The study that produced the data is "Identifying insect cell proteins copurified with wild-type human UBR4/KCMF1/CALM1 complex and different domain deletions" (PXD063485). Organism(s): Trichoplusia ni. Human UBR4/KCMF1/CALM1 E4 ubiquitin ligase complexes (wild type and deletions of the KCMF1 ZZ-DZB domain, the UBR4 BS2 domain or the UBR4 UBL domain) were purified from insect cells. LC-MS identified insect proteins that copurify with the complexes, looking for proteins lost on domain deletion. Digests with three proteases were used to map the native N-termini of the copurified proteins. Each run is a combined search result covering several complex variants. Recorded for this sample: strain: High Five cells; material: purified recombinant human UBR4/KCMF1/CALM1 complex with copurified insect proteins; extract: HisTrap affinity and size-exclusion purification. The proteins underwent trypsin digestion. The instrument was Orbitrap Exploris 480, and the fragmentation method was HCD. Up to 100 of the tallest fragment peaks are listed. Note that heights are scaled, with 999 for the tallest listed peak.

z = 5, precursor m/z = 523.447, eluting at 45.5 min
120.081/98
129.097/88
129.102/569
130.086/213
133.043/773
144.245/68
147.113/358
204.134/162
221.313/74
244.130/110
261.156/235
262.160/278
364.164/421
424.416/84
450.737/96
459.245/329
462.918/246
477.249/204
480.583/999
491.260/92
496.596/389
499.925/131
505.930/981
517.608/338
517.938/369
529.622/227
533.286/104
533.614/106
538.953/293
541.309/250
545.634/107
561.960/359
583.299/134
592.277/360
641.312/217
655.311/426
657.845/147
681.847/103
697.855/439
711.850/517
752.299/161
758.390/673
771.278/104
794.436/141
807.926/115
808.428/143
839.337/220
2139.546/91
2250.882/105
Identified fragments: 129.102 = y1-H2O, 130.086 = y1-NH3, 133.043 = immonium C(cam), 147.113 = y1, 204.134 = y2, 364.164 = y3, 462.918 = b13^3, 477.249 = y4, 505.930 = b14^3, 538.953 = b15^3, 541.309 = b5, 592.277 = y5, 752.299 = y6, 758.390 = b14^2, 807.926 = b15^2, 808.428 = b15^2 isotope, 839.337 = y7
Peptide candidates:
- RGLVDHLSRHTGGEVC(cam)SC(cam)DIC(cam)GK (0.99)
Modified residues: carbamidomethylation on C16, carbamidomethylation on C18 and carbamidomethylation on C21; Chemical formula: C104H173N37O36S3; Calculated monoisotopic mass: 2612.2006 Da; Bond coverage: 11 of 22; Neutral mass: 2612.199 Da